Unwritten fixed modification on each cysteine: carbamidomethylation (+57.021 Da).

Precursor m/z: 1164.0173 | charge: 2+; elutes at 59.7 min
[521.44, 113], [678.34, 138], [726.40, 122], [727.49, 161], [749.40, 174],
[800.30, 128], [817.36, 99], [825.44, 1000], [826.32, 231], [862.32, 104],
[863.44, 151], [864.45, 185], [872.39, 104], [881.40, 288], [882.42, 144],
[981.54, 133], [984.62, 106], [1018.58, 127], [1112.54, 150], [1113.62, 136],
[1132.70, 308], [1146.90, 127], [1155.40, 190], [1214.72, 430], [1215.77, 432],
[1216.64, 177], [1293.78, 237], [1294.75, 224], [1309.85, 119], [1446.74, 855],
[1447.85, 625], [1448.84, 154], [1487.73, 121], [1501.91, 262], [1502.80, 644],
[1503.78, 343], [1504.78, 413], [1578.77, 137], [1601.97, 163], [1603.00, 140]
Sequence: M[+15.9949]ENFNNDPFACVDHVGFAVK
Match probability: 0.60
Neutral mass: 2326.020 Da
Fragment assignments:
1446.74 y13
1447.85 y13 13C
881.40 b7
864.45 b7-17
749.40 b6-17
863.44 b7-18
882.42 b7 13C
521.44 y5
872.39 y8

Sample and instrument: Material from Cutibacterium granulosum DSM 20700 was analysed. Cleaved with trypsin. Recorded with CID fragmentation (instrument: Orbitrap Fusion Lumos). MS2 resolution: low (0.5 m/z tolerance).